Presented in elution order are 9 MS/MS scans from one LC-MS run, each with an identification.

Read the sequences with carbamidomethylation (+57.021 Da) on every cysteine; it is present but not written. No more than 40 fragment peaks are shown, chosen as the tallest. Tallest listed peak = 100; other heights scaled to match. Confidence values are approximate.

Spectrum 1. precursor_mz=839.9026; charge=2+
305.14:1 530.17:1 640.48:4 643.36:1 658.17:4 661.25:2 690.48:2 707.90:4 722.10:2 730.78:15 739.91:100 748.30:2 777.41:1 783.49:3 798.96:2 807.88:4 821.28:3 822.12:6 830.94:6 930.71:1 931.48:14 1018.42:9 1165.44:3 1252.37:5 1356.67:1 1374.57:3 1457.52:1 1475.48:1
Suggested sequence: LSPESM[Oxidation]SPGSSANLTGK
Reliability: near certain
Modifications: oxidation on M6; Intensity explained: 80%; Bonds covered: 7 of 16; Precursor neutral mass: 1677.791 Da; Order not fixed by the main ion series: P3-S5, P8-G9, S10-L14, T15-K17
Fragment annotation: 305.14 y3, 661.25 b6, 730.78 y15-H2O²⁺, 739.91 y15²⁺, 748.30 b7, 777.41 y8, 783.49 y16²⁺, 830.94 prec-H2O²⁺, 931.48 y10, 1018.42 y11, 1165.44 y12, 1356.67 b14-H2O, 1374.57 b14, 1457.52 b15-H2O

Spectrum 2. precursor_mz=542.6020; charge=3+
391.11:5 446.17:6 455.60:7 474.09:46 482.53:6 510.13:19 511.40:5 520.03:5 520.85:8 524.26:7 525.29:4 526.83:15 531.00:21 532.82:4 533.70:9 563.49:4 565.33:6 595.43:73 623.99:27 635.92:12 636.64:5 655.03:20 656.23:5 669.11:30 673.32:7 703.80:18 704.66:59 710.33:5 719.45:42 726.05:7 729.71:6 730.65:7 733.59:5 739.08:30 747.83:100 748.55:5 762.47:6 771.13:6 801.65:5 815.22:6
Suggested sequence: MGTFPQYKYPHTR
Reliability: near certain
Modifications: none; Intensity explained: 41%; Bonds covered: 6 of 12; Precursor neutral mass: 1624.784 Da; Order not fixed by the main ion series: P5-K8, P10-R13
Fragment annotation: 510.13 y4, 595.43 y9²⁺, 669.11 y10²⁺, 673.32 y5, 719.45 y11²⁺, 747.83 y12²⁺

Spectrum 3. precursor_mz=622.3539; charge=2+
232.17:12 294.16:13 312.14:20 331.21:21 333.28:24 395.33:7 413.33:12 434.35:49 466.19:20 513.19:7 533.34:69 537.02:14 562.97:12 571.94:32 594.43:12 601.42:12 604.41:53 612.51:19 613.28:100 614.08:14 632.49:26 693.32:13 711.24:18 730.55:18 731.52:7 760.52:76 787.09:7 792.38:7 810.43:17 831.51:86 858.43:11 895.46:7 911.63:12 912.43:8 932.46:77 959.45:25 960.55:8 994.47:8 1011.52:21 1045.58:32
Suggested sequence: TPLTAQVVTSAR
Reliability: near certain
Modifications: none; Intensity explained: 75%; Bonds covered: 9 of 11; Precursor neutral mass: 1242.693 Da; Order not fixed by the main ion series: S10-R12
Fragment annotation: 294.16 b3-H2O, 312.14 b3, 333.28 y3, 395.33 b4-H2O, 413.33 b4, 434.35 y4, 466.19 b5-H2O, 533.34 y5, 562.97 y11-H2O²⁺, 571.94 y11²⁺, 594.43 b6-H2O, 612.51 b6, 613.28 prec-H2O²⁺, 632.49 y6, 693.32 b7-H2O, 711.24 b7, 760.52 y7, 792.38 b8-H2O, 810.43 b8, 831.51 y8, 911.63 b9, 932.46 y9, 1045.58 y10

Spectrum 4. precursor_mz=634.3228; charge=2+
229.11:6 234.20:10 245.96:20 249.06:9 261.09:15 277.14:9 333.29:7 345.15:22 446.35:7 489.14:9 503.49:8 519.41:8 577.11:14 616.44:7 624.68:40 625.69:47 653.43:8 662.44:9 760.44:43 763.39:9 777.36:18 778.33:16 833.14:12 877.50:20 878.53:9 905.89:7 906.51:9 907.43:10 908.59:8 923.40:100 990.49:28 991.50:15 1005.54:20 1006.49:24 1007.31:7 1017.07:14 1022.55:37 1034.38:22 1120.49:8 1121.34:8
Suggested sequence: MNVYEGQLVSK
Reliability: near certain
Modifications: none; Intensity explained: 56%; Bonds covered: 7 of 10; Precursor neutral mass: 1266.631 Da; Order not fixed by the main ion series: M1-N2, E5-Q7
Fragment annotation: 229.11 b2-NH3, 234.20 y2, 245.96 b2, 333.29 y3, 345.15 b3, 446.35 y4, 625.69 prec-H2O²⁺, 760.44 y7, 906.51 y8-NH3, 907.43 a8, 923.40 y8, 1005.54 y9-NH3, 1006.49 a9, 1022.55 y9, 1034.38 b9, 1121.34 b10

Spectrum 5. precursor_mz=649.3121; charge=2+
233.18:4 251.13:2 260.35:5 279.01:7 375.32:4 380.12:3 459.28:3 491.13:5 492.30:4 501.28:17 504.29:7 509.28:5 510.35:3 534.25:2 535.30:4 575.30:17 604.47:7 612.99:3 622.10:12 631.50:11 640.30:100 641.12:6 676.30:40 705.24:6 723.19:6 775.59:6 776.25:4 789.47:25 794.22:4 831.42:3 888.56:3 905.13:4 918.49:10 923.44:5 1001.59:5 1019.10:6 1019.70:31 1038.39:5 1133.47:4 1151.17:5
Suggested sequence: YDTELTAEDLK
Reliability: near certain
Modifications: none; Intensity explained: 81%; Bonds covered: 8 of 10; Precursor neutral mass: 1296.610 Da; Order not fixed by the main ion series: Y1-D2, L10-K11
Fragment annotation: 251.13 a2, 260.35 y2, 279.01 b2, 375.32 y3, 380.12 b3, 491.13 b4-H2O, 501.28 y9-H2O²⁺, 504.29 y4, 509.28 b4, 575.30 y5, 622.10 b5, 640.30 prec-H2O²⁺, 676.30 y6, 705.24 b6-H2O, 723.19 b6, 776.25 b7-H2O, 789.47 y7, 794.22 b7, 918.49 y8, 923.44 b8, 1001.59 y9-H2O, 1019.70 y9, 1038.39 b9, 1133.47 b10-H2O

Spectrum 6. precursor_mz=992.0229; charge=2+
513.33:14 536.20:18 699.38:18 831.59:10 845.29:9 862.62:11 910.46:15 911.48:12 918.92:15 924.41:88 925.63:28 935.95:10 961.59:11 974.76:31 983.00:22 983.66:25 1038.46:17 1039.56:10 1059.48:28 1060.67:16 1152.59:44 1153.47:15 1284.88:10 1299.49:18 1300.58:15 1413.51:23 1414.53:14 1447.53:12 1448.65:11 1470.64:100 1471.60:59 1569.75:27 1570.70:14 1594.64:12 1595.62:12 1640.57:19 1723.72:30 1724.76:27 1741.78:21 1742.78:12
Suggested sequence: IKTAVGNFNNPQYFELK
Reliability: near certain
Modifications: none; Intensity explained: 83%; Bonds covered: 14 of 16; Precursor neutral mass: 1982.031 Da; Order not fixed by the main ion series: I1-K2, P11-Q12
Fragment annotation: 513.33 b5, 536.20 y4, 699.38 y5, 831.59 b8, 862.62 b15²⁺ or y15-H2O²⁺, 918.92 b16²⁺, 924.41 y7, 983.00 prec-H2O²⁺, 1038.46 y8, 1039.56 y8+i, 1059.48 b10, 1060.67 b10+i, 1152.59 y9, 1153.47 y9+i, 1299.49 y10, 1300.58 y10+i, 1413.51 y11, 1414.53 y11+i, 1447.53 b13, 1448.65 b13+i, 1470.64 y12, 1471.60 y12+i, 1569.75 y13, 1570.70 y13+i, 1594.64 b14, 1595.62 b14+i, 1640.57 y14, 1723.72 b15, 1724.76 b15+i, 1741.78 y15, 1742.78 y15+i

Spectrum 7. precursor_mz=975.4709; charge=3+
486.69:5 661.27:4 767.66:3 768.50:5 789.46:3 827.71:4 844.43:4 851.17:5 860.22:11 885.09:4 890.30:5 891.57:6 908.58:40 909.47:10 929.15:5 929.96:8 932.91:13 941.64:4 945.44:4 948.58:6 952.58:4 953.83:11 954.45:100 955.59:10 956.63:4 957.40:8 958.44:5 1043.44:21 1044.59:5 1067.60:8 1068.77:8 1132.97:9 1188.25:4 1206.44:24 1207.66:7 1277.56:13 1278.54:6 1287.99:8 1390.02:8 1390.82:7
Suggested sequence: AM[Oxidation]LEAEKYDGPSLIIAYAPCINHGM[Oxidation]K
Reliability: very likely
Modifications: oxidation on M2 and oxidation on M25; Intensity explained: 61%; Bonds covered: 9 of 25; Precursor neutral mass: 2923.391 Da; Order not fixed by the main ion series: A1-E6, G10-I15, P19-M25
Fragment annotation: 486.69 y8²⁺, 661.27 b6, 789.46 b7, 860.22 b16²⁺, 932.91 b17-NH3²⁺ or b17-H2O²⁺, 941.64 b17²⁺, 952.58 b8, 954.45 y8-H2O, 955.59 y8-H2O+i, 1043.44 y9, 1044.59 y9+i, 1067.60 b9, 1132.97 y20²⁺, 1206.44 y10, 1277.56 y11, 1278.54 y11+i, 1287.99 b23²⁺ or y23-H2O²⁺, 1390.02 b25²⁺

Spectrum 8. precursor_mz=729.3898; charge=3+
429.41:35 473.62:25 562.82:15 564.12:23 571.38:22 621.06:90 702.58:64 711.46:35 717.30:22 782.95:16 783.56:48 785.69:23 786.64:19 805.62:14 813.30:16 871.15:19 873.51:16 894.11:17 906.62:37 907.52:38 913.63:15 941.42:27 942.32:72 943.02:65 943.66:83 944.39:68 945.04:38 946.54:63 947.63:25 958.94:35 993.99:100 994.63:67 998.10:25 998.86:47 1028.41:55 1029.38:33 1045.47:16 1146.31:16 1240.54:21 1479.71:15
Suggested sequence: AQAEIRPDEMVYPLVVIDK
Reliability: very likely
Modifications: none; Intensity explained: 36%; Bonds covered: 7 of 18; Precursor neutral mass: 2185.148 Da; Order not fixed by the main ion series: A1-Q2, I5-M10, P13-V16, I17-K19
Fragment annotation: 571.38 b10²⁺, 621.06 b11²⁺, 702.58 b12²⁺, 783.56 y7, 894.11 y15²⁺, 906.62 b16²⁺, 946.54 y8, 947.63 y8+i, 958.94 y16²⁺, 993.99 y17²⁺, 1045.47 y9, 1240.54 b11

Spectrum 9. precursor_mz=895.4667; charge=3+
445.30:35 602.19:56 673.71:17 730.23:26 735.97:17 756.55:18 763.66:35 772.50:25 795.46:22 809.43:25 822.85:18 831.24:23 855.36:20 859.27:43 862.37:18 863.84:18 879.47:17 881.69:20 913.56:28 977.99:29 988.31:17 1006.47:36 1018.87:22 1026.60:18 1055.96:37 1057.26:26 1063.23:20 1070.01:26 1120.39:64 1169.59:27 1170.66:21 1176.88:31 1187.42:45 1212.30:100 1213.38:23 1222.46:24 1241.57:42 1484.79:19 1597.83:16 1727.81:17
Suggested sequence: IGVFEPLTGANAAGGELEVEGVELANK
Reliability: very likely
Modifications: none; Intensity explained: 50%; Bonds covered: 13 of 26; Precursor neutral mass: 2683.378 Da; Order not fixed by the main ion series: I1-E5, P6-L7, T8-A13, G14-E16, N26-K27
Fragment annotation: 445.30 y4, 730.23 y7, 756.55 b7, 859.27 y8, 863.84 b18²⁺, 913.56 b19²⁺, 977.99 b20²⁺, 1006.47 b21²⁺, 1055.96 b22²⁺, 1070.01 y22²⁺, 1120.39 b23²⁺, 1176.88 b24²⁺, 1212.30 b25²⁺, 1241.57 b13, 1484.79 b16, 1597.83 b17

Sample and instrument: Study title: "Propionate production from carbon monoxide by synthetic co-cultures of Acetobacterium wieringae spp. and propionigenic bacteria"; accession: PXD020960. Species in the dataset: Acetobacterium wieringae and Anaerotignum neopropionicum DSM 3847. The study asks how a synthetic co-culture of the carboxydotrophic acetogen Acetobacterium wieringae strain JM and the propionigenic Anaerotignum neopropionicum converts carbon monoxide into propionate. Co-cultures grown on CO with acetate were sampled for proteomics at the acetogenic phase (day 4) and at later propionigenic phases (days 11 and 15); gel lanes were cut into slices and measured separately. Recorded for this sample: strain: Acetobacterium wieringae strain JM + Anaerotignum neopropionicum DSM 3847; material: cell pellet; treatment: carbon monoxide with 20 mM acetate; medium: basal medium with 1 mM formate, 0.1 g/L yeast extract, 20 mM acetate, CO/N2/CO2 (50:30:20) headspace; time: day 15; extract: SDS lysate, in-gel trypsin digest; fraction: gel slice 1. Protein cleavage by trypsin. Instrument: LTQ Orbitrap (fragmentation by CID). Fragment tolerance: 0.5 m/z.